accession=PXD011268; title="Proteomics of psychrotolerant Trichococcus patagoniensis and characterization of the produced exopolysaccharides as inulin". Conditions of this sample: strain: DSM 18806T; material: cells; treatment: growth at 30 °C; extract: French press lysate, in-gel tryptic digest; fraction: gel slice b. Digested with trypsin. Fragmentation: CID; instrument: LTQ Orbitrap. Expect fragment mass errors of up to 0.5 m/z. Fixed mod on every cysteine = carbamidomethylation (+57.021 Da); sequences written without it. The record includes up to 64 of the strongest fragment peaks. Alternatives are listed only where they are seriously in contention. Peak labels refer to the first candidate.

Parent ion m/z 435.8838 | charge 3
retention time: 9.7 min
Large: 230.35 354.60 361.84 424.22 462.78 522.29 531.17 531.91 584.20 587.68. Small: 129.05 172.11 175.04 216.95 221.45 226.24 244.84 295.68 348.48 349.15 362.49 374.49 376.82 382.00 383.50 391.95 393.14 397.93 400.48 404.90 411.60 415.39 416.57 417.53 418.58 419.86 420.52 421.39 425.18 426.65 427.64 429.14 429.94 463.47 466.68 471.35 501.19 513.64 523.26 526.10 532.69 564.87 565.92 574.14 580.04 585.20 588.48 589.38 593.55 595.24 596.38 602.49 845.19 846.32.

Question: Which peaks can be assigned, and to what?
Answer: [(531.17, "y9²⁺"), (361.84, "y6²⁺"), (354.60, "y9³⁺"), (584.20, "b5"), (522.29, "y9-H2O²⁺"), (462.78, "y8²⁺"), (587.68, "y10²⁺"), (382.00, "b3"), (466.68, "b8²⁺"), (585.20, "b5+i"), (175.04, "y1")]

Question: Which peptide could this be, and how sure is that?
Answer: MLHSDYGKAQR
Match confidence: 95%

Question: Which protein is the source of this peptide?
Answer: Superfamily II DNA/RNA helicase (C8U37_11046, A0A2T5IJX8), residues 264 to 274.